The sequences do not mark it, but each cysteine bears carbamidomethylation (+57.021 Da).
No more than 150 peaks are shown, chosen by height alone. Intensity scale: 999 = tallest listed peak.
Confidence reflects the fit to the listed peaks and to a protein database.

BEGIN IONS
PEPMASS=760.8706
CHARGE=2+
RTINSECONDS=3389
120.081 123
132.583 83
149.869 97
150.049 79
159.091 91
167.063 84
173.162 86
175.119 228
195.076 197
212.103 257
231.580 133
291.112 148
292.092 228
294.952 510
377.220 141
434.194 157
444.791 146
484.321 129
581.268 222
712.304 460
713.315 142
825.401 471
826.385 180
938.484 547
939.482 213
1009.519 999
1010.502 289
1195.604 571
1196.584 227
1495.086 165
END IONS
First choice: NPNWALLMFSGDR
How sure: firm
Calculated mass: 1519.7242 Da | Intensity explained: 61% | Source protein: Dynein axonemal intermediate chain 7 (DNAI7, Q6TDU7) | Position in protein: 637-649 | Organism: Homo sapiens | Observed mass: 1519.727 Da | Order taken from the database: N1-P2, S10-D12
Ions assigned: 175.119 y1, 434.194 y4, 581.268 y5, 712.304 y6, 825.401 y7, 938.484 y8, 1009.519 y9, 1195.604 y10, 212.103 b2, 195.076 b2-NH3, 120.081 imm. F, 159.091 imm. W, 939.482 y8 iso1

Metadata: The sample was sourced from Homo sapiens. Fragmentation type: HCD.